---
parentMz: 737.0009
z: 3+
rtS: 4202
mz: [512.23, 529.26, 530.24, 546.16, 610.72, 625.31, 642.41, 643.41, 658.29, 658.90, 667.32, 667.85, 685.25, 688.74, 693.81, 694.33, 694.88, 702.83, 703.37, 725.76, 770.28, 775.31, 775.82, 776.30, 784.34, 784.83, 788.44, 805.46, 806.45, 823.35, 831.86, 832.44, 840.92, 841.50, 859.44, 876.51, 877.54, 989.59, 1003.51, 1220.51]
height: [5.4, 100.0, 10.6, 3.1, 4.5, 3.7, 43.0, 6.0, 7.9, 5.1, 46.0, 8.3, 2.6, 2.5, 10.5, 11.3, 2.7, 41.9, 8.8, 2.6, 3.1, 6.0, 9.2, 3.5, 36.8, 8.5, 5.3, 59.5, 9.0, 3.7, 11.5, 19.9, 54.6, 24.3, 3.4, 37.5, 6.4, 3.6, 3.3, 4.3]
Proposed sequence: HNMYSAGDETNLAYLPNNGK (highly likely)
Mods: none
Chemical formula: C94H141N27O33S
Calculated monoisotopic mass: 2207.9906 Da
Precursor mass error: -4.4 ppm
Matched intensity: 79%
Backbone bonds with an ion: 7 of 19
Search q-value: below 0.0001
Protein match: Carboxylic ester hydrolase (AB1Y20_017621, A0AB34JN88)
Neutral mass: 2207.981 Da
Residues whose order the peaks leave open: H1-Y4, S5-N11, P16-N18, G19-K20
Ions assigned:
y5-NH3 512.23
y5 529.26
y5 M+1 530.24
b4 546.16
b11++ 610.72
y6-NH3 625.31
y6 642.41
y6 M+1 643.41
b12++ or y12++ 667.32
b13-H2O++ 693.81
b13++ 702.83
b14-NH3++ or b14-H2O++ 775.82
b14++ 784.34
y7-NH3 788.44
y7 805.46
y7 M+1 806.45
b15++ 840.92
y8 876.51
y8 M+1 877.54
y9 989.59
b18++ 1003.51
b11 1220.51

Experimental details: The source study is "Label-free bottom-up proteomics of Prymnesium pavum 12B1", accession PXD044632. The sample was sourced from Prymnesium parvum. Experimental condition: strain: 12B1; material: lyophilized cell pellet; extract: tryptic peptides (urea/SDS lysate). Protein digestion was performed with trypsin. The spectra come from Orbitrap Fusion, and fragmentation was by CID. Fragments were measured at unit resolution, so match them within 0.5 m/z.